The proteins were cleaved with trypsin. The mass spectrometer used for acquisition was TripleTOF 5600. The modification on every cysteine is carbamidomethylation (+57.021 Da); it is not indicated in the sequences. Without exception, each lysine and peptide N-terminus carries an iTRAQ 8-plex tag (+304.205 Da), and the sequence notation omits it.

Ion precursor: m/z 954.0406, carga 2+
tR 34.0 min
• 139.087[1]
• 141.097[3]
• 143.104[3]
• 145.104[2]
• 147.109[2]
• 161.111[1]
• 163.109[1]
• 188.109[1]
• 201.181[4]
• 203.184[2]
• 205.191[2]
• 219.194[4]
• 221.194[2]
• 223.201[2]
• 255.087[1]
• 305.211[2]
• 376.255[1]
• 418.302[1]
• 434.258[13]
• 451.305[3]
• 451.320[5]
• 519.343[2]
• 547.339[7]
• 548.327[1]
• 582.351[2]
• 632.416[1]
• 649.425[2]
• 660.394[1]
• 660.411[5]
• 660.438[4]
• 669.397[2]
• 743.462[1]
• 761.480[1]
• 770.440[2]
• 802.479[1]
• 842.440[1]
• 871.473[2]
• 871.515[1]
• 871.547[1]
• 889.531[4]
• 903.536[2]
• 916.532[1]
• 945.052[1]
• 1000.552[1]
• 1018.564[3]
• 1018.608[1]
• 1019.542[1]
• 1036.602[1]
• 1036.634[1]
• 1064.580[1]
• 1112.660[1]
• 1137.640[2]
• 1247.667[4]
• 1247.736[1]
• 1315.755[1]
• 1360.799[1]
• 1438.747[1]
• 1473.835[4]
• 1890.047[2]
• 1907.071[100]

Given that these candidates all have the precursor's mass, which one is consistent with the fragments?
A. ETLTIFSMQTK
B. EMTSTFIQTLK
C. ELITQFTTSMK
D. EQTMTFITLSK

Final answer: C, ELITQFTTSMK. The matched b and y ions number 3 for A, 3 for B, 15 for C and 3 for D.

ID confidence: 99%
Explained peaks: 305.21: whole tag | 434.26: b1 | 451.32: y1 | 519.34: a2 | 547.34: b2 | 582.35: y2 | 660.41: b3 | 669.40: y3 | 743.46: b4-H2O | 761.48: b4 | 770.44: y4 | 871.47: y5 | 871.52: b5-H2O | 889.53: b5 | 945.05: p-H2O²⁺ | 1000.55: y6-H2O | 1018.56: y6 | 1036.60: b6 | 1137.64: b7 | 1247.67: y8 | 1438.75: b10-H2O | 1473.84: y10